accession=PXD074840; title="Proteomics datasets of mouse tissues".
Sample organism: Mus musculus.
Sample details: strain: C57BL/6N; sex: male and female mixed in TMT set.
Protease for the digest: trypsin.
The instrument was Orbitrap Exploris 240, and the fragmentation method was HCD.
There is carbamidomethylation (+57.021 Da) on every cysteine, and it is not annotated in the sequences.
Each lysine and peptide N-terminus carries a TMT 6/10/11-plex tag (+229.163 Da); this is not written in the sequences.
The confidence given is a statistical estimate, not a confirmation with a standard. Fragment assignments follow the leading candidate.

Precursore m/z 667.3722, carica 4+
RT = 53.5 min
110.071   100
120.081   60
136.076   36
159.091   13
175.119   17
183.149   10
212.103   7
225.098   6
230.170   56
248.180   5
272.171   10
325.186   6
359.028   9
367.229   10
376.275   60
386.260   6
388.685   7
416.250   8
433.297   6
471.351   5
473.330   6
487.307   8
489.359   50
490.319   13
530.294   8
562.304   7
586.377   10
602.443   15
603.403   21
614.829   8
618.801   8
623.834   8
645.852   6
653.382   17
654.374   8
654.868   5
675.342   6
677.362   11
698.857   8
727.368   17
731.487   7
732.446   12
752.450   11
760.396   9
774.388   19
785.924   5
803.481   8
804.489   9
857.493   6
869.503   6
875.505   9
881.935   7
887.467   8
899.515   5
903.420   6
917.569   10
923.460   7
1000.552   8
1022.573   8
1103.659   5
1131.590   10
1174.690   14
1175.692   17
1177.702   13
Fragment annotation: 376.275 = y1, 490.319 = y2, 603.403 = y3, 732.446 = y4, 869.503 = y5, 487.307 = b3, 586.377 = b4, 875.505 = b7, 1022.573 = b8, 623.834 = b10^2, 785.924 = b13^2, 645.852 = y9-NH3^2, 857.493 = b7-H2O, 614.829 = b10-H2O^2, 325.186 = internal LPN, 110.071 = imm H, 120.081 = imm F, 230.170 = whole tag
Peptide: SLGVSTTFHSLPNLNHELNK (99%)
Formula: C113[13C]8H194N30[15N]2O35 | Theoretical neutral mass: 2665.4593 Da | Observed mass: 2665.460 Da